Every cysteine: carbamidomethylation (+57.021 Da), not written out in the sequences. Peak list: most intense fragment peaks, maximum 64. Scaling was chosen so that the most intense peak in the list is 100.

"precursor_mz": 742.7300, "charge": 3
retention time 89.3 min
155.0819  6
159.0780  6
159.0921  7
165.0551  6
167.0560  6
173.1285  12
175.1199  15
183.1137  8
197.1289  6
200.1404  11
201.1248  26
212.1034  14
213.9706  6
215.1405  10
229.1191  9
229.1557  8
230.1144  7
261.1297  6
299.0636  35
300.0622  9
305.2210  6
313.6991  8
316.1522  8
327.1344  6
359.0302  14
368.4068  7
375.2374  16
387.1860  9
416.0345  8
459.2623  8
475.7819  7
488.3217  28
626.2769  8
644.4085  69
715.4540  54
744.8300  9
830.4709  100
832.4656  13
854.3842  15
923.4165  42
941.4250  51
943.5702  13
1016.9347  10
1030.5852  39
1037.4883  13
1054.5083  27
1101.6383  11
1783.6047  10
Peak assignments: 175.12 y1 +R, 375.24 y3 +TV, 488.32 y4 +L, 644.41 y6 +GV, 715.45 y7 +A, 830.47 y8 +D, 943.57 y9 +L, 1030.59 y10 +S, 1101.64 y11 +A, 626.28 b6, 854.38 b8 +LD, 941.43 b9 +S, 1054.51 b10 +I, 313.70 y6-H2O(2+), 923.42 b9-H2O, 1037.49 b10-NH3, 159.08 int. AS, 173.13 int. SI-CO, 183.11 int. SI-H2O, 197.13 int. LT-H2O, 201.12 int. SI, 212.10 int. AAS-H2O, 215.14 int. LT, 229.12 int. DL, 230.11 int. AAS, 316.15 int. LDS, 387.19 int. DSIA
What it could be: {"LPDNADLDSIAASLDAGVLTVR": "high"}
Molecular formula: C95H160N26O35
Precursor mass error: +6.4 ppm
Explained intensity: 76%
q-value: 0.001
Order not shown by the fragments: L1-D6, L7-D8, G17-V18, T20-V21

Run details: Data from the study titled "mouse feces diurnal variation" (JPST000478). Sample conditions: organism: Mus musculus; material: feces. The sample was digested using trypsin. The instrument used was Q Exactive.